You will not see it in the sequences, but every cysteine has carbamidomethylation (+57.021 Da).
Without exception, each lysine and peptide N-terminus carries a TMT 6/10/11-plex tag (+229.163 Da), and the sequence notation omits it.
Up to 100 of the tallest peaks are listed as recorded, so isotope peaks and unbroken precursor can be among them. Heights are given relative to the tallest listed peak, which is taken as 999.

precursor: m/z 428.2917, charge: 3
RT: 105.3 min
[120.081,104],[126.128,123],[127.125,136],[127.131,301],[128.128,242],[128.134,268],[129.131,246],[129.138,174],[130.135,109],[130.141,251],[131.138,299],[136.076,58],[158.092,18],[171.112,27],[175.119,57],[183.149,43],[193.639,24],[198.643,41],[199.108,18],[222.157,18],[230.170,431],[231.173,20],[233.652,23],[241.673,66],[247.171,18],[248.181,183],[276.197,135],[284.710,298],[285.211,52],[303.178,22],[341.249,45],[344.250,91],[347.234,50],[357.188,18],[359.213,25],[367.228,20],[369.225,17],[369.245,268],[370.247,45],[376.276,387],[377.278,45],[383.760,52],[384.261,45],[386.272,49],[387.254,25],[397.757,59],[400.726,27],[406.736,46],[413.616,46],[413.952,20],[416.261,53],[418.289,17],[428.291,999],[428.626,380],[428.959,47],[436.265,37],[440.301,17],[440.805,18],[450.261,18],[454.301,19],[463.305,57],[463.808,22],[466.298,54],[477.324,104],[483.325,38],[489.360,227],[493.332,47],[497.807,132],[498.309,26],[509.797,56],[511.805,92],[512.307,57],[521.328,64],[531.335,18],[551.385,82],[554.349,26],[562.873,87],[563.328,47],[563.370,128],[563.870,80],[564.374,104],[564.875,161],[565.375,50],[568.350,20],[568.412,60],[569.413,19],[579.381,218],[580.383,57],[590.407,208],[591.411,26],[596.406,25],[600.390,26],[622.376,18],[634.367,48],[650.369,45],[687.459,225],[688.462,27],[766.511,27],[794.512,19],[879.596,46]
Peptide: RPIPTIK
P(correct): 0.99
Mods: only the fixed ones; Theoretical neutral mass: 1281.8538 Da; Mass error: -0.4 ppm; Matched intensity: 62%; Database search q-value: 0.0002; Protein match: Dihydropyrimidine dehydrogenase [NADP(+)] (DPYD, Q12882); Stretches of unproven order: none
Identified fragments:
428.29,prec 3+
230.17,cleaved tag
376.28,y1
428.63,prec 3+ 13C
127.13,tag reporter
131.14,tag reporter
128.13,tag reporter
130.14,tag reporter
129.13,tag reporter
128.13,tag reporter
489.36,y2
687.46,y4
579.38,b3-NH3
590.41,y3
129.14,tag reporter
127.13,tag reporter
126.13,tag reporter
130.14,tag reporter
568.41,a3
397.76,b5 2+
580.38,b3-NH3 13C
466.30,b2-NH3
347.23,b4 2+
386.27,b1
428.96,prec 3+ 13C2
377.28,y1 13C
483.33,b2
766.51,a5
688.46,y4 13C
591.41,y3 13C
596.41,b3
193.64,b1 2+
233.65,b2-NH3 2+
231.17,cleaved tag 13C
794.51,b5
569.41,a3 13C
454.30,b6 2+
440.81,y6-H2O 2+ 13C
440.30,y6-H2O 2+

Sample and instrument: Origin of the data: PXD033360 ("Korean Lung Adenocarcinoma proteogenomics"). The biological source of the sample is Homo sapiens. Sample conditions: material: lung tissue; clinical group: never-smoker lung adenocarcinoma without EGFR or ALK alteration; extract: tryptic peptides, high-pH reversed-phase fraction, global proteome; fraction: 21. Digestion enzyme: trypsin. Acquisition details: instrument Q Exactive, fragmentation HCD.